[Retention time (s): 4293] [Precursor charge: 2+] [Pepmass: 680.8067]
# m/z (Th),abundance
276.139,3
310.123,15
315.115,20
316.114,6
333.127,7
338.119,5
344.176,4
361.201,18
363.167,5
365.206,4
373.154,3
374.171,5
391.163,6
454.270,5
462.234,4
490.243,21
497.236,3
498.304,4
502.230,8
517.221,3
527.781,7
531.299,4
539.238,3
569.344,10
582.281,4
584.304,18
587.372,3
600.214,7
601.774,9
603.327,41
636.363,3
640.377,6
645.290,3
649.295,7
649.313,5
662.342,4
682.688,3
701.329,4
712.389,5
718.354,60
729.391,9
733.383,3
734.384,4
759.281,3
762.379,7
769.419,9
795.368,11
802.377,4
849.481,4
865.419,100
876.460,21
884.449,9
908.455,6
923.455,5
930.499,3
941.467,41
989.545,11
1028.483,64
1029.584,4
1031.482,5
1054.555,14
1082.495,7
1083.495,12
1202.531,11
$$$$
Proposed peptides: {"ASC[Propionamide]YFDIEWR": "99%"}
Calculated monoisotopic mass: 1359.5918 Da | Precursor mass error: +5.2 ppm | Intensity explained: 54% | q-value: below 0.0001 | Protein: Fascin (FSCN1, Q16658) | Organism: Homo sapiens | Neutral mass: 1359.599 Da
Identified fragments: [(310.12, "internal-C[Propionamide]Y-CO"), (315.12, "b(3)-H2O"), (333.13, "b(3)"), (338.12, "internal-C[Propionamide]Y"), (344.18, "y(2)-NH3"), (361.20, "y(2)"), (490.24, "y(3)"), (600.21, "internal-C[Propionamide]YFD"), (601.77, "y(8)++"), (603.33, "y(4)"), (645.29, "y(9)++"), (701.33, "y(5)-NH3"), (718.35, "y(5)"), (865.42, "y(6)"), (1028.48, "y(7)"), (1202.53, "y(8)")]

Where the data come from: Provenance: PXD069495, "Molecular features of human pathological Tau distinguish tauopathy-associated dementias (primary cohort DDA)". The biological source of the sample is Homo sapiens. Recorded for this sample: material: cerebral cortex; clinical group: Alzheimer disease; extract: sarkosyl-insoluble fraction. The peptides come from proteins digested with trypsin. The instrument was timsTOF Pro.